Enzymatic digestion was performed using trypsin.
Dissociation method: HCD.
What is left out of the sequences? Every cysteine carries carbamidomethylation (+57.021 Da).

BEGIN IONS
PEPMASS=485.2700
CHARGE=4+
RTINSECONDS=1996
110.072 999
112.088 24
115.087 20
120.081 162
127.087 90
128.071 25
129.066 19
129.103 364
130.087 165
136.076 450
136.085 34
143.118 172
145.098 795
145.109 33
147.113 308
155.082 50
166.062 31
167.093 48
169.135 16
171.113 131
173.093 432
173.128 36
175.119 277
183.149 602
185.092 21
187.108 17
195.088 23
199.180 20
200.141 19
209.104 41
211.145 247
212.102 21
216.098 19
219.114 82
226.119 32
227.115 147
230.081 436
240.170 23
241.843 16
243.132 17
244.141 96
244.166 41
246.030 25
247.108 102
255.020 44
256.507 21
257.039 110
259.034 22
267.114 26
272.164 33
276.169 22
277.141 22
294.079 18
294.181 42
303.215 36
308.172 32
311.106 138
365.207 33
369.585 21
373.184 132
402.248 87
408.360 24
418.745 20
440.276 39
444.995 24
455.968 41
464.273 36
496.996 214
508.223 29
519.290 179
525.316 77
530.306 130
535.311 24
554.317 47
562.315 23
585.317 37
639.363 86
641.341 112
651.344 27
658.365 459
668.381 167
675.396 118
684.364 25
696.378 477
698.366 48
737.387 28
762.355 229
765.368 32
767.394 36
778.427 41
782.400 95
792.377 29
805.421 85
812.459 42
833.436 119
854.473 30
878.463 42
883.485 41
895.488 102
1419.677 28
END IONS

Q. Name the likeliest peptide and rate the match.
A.
1. SRPLANGHPILNNNHRK, probability 99%

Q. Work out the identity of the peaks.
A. imm(H) (110.072), imm(R-NH3) (112.088), y1-H2O (129.103), y1-NH3 (130.087), y1 (147.113), b2-NH3 (227.115), b2 (244.141), y2 (303.215), y3 (440.276), b5 (525.316), y4 (554.317), b6 (639.363), a7 (668.381), b13-NH3^2 (684.364), b7 (696.378), y6-NH3 (765.368), y6 (782.400), b8 (833.436), y7-NH3 (878.463), y7 (895.488)

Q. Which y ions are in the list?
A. y1, y2, y3, y4, y6 and y7.

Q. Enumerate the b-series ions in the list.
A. b2, b5, b6, b7 and b8.

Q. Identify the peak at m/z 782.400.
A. For m/z 782.400, the assignment is y6: the last 6 residues (NNNHRK), charge 1+.